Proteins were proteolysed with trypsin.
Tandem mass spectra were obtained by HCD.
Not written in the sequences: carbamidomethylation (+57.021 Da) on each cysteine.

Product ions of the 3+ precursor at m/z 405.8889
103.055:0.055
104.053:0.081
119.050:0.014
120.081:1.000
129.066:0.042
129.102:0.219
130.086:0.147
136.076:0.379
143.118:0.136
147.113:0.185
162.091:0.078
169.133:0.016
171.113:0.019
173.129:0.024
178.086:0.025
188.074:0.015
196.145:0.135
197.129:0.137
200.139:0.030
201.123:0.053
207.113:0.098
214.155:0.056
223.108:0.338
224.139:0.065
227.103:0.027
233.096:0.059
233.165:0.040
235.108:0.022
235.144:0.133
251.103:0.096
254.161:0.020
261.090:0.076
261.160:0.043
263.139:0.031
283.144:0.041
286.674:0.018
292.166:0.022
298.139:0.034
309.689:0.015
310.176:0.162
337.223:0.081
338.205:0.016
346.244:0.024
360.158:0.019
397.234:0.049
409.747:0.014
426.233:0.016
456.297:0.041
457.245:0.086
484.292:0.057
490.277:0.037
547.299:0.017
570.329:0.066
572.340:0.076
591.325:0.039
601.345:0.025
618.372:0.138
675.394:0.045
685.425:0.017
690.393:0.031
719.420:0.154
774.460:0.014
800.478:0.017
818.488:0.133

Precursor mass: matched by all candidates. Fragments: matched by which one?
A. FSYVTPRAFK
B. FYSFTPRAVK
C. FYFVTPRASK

Answer: A
Matched b and y ions stand at 7 for A, 3 for B and 1 for C.

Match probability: 0.99
Marked peaks:
  147.113 y1
  618.372 y5
  309.689 y5²⁺
  719.420 y6
  818.488 y7
  409.747 y7²⁺
  235.108 b2
  129.102 y1-H2O
  130.086 y1-NH3
  601.345 y5-NH3
  800.478 y7-H2O
  207.113 a2
  173.129 int(VT-CO)
  201.123 int(VT)
  223.108 int(SY-CO)
  235.144 int(YV-CO)
  251.103 int(SY)
  254.161 int(PR)
  263.139 int(YV)
  120.081 imm. F
  136.076 imm. Y